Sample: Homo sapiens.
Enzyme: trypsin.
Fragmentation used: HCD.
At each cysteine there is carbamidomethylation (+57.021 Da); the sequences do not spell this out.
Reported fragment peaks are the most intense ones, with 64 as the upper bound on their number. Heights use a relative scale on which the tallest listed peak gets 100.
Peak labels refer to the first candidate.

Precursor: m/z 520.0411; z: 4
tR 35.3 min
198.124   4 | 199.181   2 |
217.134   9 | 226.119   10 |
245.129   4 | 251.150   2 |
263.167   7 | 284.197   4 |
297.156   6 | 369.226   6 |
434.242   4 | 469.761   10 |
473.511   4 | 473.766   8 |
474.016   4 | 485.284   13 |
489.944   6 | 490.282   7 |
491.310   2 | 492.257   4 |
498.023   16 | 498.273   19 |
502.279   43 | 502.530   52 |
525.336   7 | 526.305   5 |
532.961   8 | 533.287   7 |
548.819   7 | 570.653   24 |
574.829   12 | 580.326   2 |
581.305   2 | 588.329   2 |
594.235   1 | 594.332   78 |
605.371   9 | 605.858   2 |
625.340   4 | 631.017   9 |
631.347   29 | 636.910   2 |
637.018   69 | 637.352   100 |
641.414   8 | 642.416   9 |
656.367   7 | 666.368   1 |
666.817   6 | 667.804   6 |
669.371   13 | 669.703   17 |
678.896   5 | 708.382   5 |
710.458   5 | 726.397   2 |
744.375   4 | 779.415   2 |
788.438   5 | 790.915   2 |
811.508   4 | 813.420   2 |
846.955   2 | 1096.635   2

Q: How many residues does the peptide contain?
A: 19 residues in total.

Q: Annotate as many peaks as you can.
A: {"PQ-CO internal": 198.124, "PQ internal": 226.119, "y4++": 263.167, "b3": 297.156, "y3": 369.226, "y8++": 434.242, "y9++": 469.761, "y13+++": 489.944, "y13+++ iso1": 490.282, "y18++++": 502.279, "y18++++ iso1": 502.530, "y10++": 526.305, "y14+++": 532.961, "y15+++": 570.653, "y11++": 574.829, "y16+++": 594.332, "y17+++": 637.018, "y17+++ iso1": 637.352, "y12++": 656.367, "y18+++": 669.371, "y18+++ iso1": 669.703, "y6-NH3": 708.382, "y7-NH3": 779.415, "y15-NH3++": 846.955}

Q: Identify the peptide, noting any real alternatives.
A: APQALERYPLAAAAERPPR [confident, 99%]